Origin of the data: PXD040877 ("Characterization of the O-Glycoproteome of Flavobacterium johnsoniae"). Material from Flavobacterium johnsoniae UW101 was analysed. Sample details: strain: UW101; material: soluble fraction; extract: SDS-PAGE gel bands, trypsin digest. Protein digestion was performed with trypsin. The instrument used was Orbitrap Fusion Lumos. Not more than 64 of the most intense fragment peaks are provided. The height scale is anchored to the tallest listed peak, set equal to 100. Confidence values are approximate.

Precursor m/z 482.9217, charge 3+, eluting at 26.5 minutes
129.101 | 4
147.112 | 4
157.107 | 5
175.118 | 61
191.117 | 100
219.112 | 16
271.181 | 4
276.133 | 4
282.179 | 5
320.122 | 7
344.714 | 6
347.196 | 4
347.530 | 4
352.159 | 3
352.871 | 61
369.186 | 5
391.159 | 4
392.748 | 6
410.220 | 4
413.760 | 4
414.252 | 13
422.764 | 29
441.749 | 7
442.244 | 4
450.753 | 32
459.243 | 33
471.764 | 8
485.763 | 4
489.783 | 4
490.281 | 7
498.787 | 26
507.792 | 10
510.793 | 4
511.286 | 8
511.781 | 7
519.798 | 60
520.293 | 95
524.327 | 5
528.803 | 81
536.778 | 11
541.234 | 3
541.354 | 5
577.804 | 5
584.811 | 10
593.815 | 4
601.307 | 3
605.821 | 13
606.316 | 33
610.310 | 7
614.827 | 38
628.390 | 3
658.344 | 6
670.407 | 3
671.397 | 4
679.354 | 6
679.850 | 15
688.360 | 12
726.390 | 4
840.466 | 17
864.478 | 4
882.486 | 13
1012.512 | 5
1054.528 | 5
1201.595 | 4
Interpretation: AFGDPDRFPLRR [0.99]
Modified residues: none
Chemical formula: C65H99N21O17
Calculated monoisotopic mass: 1445.7528 Da
Residues whose order the peaks leave open: P5-D6, P9-R11
Peaks accounted for: y1 +R 175.118, y4 +PLR 541.354, y4^2 271.181, y5^2 +F 344.714, y6^2 +R 422.764, y8^2 +PD 528.803, y10^2 +GD 614.827, y10^3 410.220, y11^2 +F 688.360, y11^3 459.243, b2 +AF 219.112, b3 +G 276.133, b4 +D 391.159, y1-H2O 157.107, y4-NH3 524.327, y5-NH3 671.397, y6-NH3^2 414.252, y7-NH3^2 471.764, y8-H2O^2 519.798, y8-NH3^2 520.293, y9-NH3^2 577.804, y10-H2O^2 605.821, y10-NH3^2 606.316, y11-H2O^2 679.354, y11-NH3^2 679.850, a2 191.117, internal-FGD 320.122, internal-PDR 369.186, internal-PDRFPL 726.390